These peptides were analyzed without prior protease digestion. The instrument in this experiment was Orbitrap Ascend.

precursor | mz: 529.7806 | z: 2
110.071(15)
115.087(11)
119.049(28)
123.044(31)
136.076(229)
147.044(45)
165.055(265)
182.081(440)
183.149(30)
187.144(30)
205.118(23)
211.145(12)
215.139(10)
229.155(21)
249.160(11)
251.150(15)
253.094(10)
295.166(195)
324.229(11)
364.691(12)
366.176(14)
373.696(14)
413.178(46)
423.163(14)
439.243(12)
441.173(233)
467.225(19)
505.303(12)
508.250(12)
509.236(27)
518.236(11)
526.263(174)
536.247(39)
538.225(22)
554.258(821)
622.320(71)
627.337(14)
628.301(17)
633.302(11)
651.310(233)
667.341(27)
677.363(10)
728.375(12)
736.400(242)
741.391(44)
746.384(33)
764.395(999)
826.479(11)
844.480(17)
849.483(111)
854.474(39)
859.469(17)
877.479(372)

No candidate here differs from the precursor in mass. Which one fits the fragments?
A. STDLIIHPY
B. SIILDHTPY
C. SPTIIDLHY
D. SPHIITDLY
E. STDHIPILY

Option E: STDHIPILY.

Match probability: 99%
Peak annotations: imm(H) at 110.071, imm(Y) at 136.076, y1 at 182.081, int(IP-CO) at 183.149, int(IP) at 211.145, int(HI) at 251.150, int(DH) at 253.094, y2 at 295.166, int(IPI) at 324.229, int(DHI) at 366.176, b7-H2O²⁺ at 373.696, a4 at 413.178, b4-H2O at 423.163, b8²⁺ at 439.243, b4 at 441.173, int(TDHI) at 467.225, y4 at 505.303, a5 at 526.263, b5-H2O at 536.247, b5 at 554.258, b6-H2O at 633.302, b6 at 651.310, a7 at 736.400, b7-H2O at 746.384, b7 at 764.395, a8 at 849.483, b8-H2O at 859.469, b8 at 877.479